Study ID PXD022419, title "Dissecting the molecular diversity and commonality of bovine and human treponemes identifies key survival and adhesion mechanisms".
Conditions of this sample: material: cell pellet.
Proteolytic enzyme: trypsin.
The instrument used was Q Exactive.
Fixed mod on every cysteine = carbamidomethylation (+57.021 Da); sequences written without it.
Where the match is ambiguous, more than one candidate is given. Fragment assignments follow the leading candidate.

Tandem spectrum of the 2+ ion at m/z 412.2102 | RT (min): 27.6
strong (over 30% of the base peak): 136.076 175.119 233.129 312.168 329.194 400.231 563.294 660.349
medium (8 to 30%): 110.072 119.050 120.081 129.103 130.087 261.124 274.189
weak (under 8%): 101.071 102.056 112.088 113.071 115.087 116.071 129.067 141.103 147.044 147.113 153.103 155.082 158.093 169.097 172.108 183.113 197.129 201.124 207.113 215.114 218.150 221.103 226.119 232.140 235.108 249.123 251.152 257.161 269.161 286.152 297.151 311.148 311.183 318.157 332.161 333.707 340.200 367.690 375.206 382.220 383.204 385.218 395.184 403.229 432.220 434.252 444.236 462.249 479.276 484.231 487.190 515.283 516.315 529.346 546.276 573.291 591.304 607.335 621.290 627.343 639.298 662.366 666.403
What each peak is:
112.088: imm R-NH3
136.076: imm Y
141.103: int(AP-CO)
155.082: int(PG)
158.093: y1-NH3
169.097: int(AP)
175.119: y1
207.113: int(YA-CO)
215.114: y2-NH3
226.119: int(APG)
232.140: y2
233.129: a2
235.108: int(YA)
261.124: b2
311.183: y3-H2O
312.168: y3-NH3
329.194: y3
332.161: int(PYA)
382.220: y4-H2O
383.204: y4-NH3
400.231: y4
563.294: y5
660.349: y6
What it could be:
* YPYAPGR (confidence 99%)
Formula: C39H54N10O10; Precursor error: +4.1 ppm; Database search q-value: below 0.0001; Residues whose order the peaks leave open: none